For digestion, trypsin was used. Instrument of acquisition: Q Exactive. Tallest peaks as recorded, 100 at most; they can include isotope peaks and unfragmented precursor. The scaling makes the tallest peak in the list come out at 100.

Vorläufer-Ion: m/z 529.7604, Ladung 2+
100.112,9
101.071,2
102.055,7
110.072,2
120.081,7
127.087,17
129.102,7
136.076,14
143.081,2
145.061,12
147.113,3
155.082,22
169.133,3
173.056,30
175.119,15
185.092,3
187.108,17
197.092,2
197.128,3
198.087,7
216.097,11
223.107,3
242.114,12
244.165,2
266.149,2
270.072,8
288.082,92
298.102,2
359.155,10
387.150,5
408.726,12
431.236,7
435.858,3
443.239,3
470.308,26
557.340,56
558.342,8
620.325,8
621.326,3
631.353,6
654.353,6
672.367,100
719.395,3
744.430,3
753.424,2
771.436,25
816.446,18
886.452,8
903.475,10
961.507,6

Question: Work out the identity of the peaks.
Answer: 175.119 [y1]; 470.308 [y4]; 557.340 [y5]; 672.367 [y6]; 771.436 [y7]; 173.056 [b2]; 288.082 [b3]; 387.150 [b4]; 654.353 [y6-H2O]; 753.424 [y7-H2O]; 270.072 [b3-H2O]; 145.061 [a2]; 359.155 [a4]; 169.133 [int PV-CO]; 185.092 [int SP]; 197.128 [int PV]; 558.342 [y5+i]

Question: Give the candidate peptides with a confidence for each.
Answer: DGDVDSPVVR (prob. 99%)

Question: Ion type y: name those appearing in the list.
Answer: y1, y4, y5, y6 and y7.